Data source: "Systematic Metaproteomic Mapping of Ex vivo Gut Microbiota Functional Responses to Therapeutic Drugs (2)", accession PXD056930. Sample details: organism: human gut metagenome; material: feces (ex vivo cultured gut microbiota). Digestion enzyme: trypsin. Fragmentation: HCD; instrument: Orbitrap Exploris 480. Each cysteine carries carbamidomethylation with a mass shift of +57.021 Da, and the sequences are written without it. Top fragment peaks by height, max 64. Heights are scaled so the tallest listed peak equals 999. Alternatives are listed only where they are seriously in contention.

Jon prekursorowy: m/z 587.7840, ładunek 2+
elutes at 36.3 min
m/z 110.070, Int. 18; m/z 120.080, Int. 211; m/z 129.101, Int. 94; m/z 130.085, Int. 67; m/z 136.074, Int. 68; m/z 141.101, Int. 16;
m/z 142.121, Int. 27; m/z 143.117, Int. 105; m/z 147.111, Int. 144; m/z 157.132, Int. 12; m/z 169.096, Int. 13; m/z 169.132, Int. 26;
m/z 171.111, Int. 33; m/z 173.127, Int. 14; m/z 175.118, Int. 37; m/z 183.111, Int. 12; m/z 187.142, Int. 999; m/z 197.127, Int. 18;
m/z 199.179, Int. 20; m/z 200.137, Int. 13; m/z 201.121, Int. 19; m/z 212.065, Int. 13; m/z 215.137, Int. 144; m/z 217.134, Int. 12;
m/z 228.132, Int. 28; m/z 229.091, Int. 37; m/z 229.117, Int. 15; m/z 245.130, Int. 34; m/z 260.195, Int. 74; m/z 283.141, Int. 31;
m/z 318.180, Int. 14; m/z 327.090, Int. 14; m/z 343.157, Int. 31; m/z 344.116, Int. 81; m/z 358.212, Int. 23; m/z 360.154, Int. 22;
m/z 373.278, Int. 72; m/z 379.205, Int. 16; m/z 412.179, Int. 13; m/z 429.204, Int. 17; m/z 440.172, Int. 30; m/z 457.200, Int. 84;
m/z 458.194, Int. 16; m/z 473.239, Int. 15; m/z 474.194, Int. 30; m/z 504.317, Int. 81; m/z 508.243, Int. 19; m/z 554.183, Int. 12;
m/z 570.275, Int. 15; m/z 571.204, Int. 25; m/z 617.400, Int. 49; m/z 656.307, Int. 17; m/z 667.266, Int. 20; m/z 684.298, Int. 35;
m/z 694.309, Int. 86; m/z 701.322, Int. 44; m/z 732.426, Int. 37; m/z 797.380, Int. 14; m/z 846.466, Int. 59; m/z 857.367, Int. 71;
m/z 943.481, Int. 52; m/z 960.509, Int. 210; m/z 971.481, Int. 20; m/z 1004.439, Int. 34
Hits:
#1 GLFYGEEGFR [0.45]
#2 GIFYGEEGFR [0.45]
Peaks accounted for, assuming the first:
120.080	F immonium
136.074	Y immonium
143.117	a2
171.111	b2
175.118	y1
318.180	b3
379.205	y3
508.243	y4
694.309	y6
857.367	y7
1004.439	y8
Likely co-fragmented peptide: TLNNDIMLIK/2 at m/z 587.83, with y1 147.111, b2 215.137, y2 260.195, y3 373.278, y4 504.317, y5 617.400, y6 732.426, y7 846.466, y8 960.509